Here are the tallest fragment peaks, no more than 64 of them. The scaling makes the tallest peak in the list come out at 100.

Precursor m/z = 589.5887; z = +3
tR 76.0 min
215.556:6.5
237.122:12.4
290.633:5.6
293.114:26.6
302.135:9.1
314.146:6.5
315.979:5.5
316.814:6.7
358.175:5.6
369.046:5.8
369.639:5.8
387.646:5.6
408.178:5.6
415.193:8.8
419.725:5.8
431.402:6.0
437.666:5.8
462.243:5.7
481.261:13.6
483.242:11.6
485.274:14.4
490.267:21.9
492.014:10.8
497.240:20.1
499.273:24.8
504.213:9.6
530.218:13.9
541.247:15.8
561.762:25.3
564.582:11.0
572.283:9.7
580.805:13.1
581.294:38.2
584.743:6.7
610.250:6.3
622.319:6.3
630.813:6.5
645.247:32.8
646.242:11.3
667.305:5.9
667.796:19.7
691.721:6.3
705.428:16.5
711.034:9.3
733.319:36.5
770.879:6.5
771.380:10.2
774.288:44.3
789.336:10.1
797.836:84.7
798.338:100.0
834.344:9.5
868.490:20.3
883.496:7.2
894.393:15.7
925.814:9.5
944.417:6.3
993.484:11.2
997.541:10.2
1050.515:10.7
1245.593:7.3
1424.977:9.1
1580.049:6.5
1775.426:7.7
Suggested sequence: TAEMAKDFVEDDTTHG
Reliability: 99%
Mods: none | Molecular formula: C73H111N19O30S | Theoretical neutral mass: 1765.7465 Da | Precursor error: -1.3 ppm | Neutral mass: 1765.744 Da
Labelled peaks:
m/z 302.135: b3
m/z 314.146: y3
m/z 387.646: y7^2
m/z 415.193: y4
m/z 490.267: KDFV internal
m/z 497.240: b9^2
m/z 504.213: b5
m/z 530.218: y5
m/z 561.762: b10^2
m/z 645.247: y6
m/z 667.796: y12^2
m/z 733.319: y13^2
m/z 774.288: y7
m/z 789.336: y14-NH3^2
m/z 797.836: y14^2
m/z 798.338: y14^2+i
m/z 894.393: b8
m/z 993.484: b9

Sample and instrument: The sample was sourced from Homo sapiens. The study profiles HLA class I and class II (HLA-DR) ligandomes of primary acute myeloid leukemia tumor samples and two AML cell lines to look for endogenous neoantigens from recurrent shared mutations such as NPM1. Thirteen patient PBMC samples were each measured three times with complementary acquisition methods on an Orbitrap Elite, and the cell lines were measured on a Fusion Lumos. Data were acquired on peptides that had not been treated with a protease. MS/MS fragmentation: CID.